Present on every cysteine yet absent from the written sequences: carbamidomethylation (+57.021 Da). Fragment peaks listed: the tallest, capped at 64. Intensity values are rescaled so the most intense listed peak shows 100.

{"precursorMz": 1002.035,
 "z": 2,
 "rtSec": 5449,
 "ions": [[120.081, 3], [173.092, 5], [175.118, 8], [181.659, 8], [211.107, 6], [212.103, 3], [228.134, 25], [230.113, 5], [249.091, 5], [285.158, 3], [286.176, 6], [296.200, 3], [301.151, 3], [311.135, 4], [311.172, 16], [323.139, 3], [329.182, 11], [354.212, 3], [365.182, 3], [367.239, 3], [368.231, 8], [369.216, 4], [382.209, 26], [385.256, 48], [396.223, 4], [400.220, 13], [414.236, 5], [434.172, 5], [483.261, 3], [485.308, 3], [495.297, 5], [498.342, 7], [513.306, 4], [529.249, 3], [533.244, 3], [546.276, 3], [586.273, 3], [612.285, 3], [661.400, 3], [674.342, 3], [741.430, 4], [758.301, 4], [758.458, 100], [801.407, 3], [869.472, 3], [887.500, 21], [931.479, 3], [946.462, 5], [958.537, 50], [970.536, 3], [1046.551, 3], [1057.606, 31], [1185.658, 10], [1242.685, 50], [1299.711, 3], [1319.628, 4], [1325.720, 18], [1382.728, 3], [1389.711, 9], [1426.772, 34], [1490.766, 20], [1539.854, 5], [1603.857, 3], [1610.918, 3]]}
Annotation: 173.092 is int TA, 175.118 is y1, 211.107 is b2-NH3, 212.103 is int QT-H2O, 228.134 is b2, 230.113 is int QT, 249.091 is int TM[+15.9949], 285.158 is int GQV, 286.176 is int TAI, 301.151 is int QTA, 311.172 is b3-H2O, 329.182 is b3, 368.231 is y3-NH3, 382.209 is b4-H2O, 385.256 is y3, 400.220 is b4, 414.236 is int QTAI, 434.172 is int TM[+15.9949]GQ, 485.308 is a5, 495.297 is b5-H2O, 498.342 is y4, 513.306 is b5, 661.400 is y5, 741.430 is y6-NH3, 758.458 is y6, 887.500 is y7, 946.462 is b9, 958.537 is y8, 1057.606 is y9, 1185.658 is y10, 1242.685 is y11, 1325.720 is y12-CH4SO, 1389.711 is y12, 1426.772 is y13-CH4SO, 1490.766 is y13, 1539.854 is y14-CH4SO, 1603.857 is y14
Best candidate: VQTAITM[+15.9949]GQVAEPYLPLR
Assignment confidence: 0.99
Explained intensity: 87%
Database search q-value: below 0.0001
Protein's organism: Mycobacterium tuberculosis
Measured neutral mass: 2002.055 Da

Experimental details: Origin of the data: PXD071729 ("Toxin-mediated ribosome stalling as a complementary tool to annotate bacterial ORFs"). This sample is of Mycobacterium tuberculosis H37Rv origin. Enzyme: trypsin. Instrument of acquisition: Orbitrap Eclipse.